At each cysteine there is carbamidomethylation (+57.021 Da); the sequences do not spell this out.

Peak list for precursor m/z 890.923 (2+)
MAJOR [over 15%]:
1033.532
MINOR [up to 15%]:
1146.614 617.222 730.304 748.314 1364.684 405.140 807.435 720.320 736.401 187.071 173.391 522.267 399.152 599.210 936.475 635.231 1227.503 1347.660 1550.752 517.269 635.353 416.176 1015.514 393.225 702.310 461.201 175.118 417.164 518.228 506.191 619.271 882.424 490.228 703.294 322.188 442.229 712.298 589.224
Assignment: ETGEW(+31.99)LPEATIEAFR (90%)
Modifications: dioxidation on W5 | Monoisotopic mass: 1779.8315 Da | Explained intensity: 90% | Cleavages seen: 12 of 14 | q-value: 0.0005 | Precursor neutral mass: 1779.831 Da | Residues the ladder does not order: E1-T2, G3-E4
Identified fragments: 175.118 y(1); 322.188 y(2); 393.225 y(3); 522.267 y(4); 635.353 y(5); 736.401 y(6); 807.435 y(7); 936.475 y(8); 1033.532 y(9); 517.269 y(9)²⁺; 1146.614 y(10); 1364.684 y(11); 1550.752 y(13); 417.164 b(4); 635.231 b(5); 748.314 b(6); 1015.514 y(9)-H2O; 1347.660 y(11)-NH3; 399.152 b(4)-H2O; 617.222 b(5)-H2O; 730.304 b(6)-H2O; 720.320 a(6); 187.071 internal GE; 405.140 internal GEW(+31.99); 461.201 internal EW(+31.99)L; 506.191 internal TGEW(+31.99); 518.228 internal GEW(+31.99)L

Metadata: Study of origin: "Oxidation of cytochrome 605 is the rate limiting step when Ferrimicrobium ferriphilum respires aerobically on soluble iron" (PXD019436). Sample: Ferrimicrobium acidiphilum DSM 19497. Sample conditions: run type: fraction series; strain: DSM 19497; material: cells; fraction: basic reverse phase fraction 09. The proteins had been digested by trypsin. Acquisition: HCD on Orbitrap Fusion.